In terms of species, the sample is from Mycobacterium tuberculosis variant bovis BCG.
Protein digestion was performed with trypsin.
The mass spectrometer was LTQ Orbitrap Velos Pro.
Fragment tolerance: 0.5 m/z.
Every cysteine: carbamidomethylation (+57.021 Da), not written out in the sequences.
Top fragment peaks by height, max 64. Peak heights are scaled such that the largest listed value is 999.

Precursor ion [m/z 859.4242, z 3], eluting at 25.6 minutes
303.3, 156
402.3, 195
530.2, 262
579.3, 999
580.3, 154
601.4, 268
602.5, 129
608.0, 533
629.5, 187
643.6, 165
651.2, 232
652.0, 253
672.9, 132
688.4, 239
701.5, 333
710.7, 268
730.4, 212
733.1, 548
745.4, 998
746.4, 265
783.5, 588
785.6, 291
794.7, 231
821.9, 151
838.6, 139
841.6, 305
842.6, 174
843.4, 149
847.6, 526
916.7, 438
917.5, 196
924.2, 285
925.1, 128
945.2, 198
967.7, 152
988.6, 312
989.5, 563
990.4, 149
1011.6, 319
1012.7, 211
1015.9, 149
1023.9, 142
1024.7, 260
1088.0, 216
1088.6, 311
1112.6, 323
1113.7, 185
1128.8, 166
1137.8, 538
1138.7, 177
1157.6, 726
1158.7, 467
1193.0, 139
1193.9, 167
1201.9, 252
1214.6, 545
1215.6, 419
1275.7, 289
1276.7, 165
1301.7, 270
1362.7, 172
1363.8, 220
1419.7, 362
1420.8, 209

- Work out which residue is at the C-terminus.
  R (arginine).

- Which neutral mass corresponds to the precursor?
  A neutral mass of 2575.251 Da follows from (m/z − 1.00728) × 3.

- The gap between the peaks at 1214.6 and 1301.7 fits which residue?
  Gap 87.1: serine (S), residue mass 87.0.

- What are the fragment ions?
  303.3 y2 +QR; 402.3 y3 +V; 530.2 y4 +Q; 601.4 y5 +A; 688.4 y6 +S; 745.4 y7 +G; 989.5 y9 +ED; 1157.6 y11 +PA; 579.3 y11++; 1214.6 y12 +G; 608.0 y12++; 1301.7 y13 +S; 733.1 y14++ +Y; 783.5 y15++ +T; 924.2 y18++ +PAL; 967.7 y19++ +S; 730.4 b8; 1011.6 b11 +PAL; 1112.6 b12 +T; 1275.7 b13 +Y; 1362.7 b14 +S; 1419.7 b15 +G; 710.7 b15++; 794.7 b17++ +PA; 916.7 b19++ +ED; 945.2 b20++ +G; 988.6 b21++ +S; 1023.9 b22++ +A; 1088.0 b23++ +Q; 1137.8 b24++ +V; 1201.9 b25++ +Q; 629.5 b13-H2O++; 672.9 b14-H2O++; 701.5 b15-H2O++; 785.6 b17-H2O++; 1128.8 b24-H2O++; 602.5 y5 M+1; 746.4 y7 M+1; 990.4 y9 M+1; 1012.7 b11 M+1; 1113.7 b12 M+1; 1158.7 y11 M+1; 1215.6 y12 M+1; 1276.7 b13 M+1; 1420.8 b15 M+1

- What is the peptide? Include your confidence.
  1) AKGVASESPALTYSGPAEDGSAQVQR	99%

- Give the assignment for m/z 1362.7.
  The peak at m/z 1362.7 is assigned to b14, which represents the first 14 residues (AKGVASESPALTYS), charge 1+.

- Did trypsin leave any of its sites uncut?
  1 in total, after K2.

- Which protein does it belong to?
  Protein translocase subunit SecA 1 (secA1, P9WGP5), residues 883 to 908.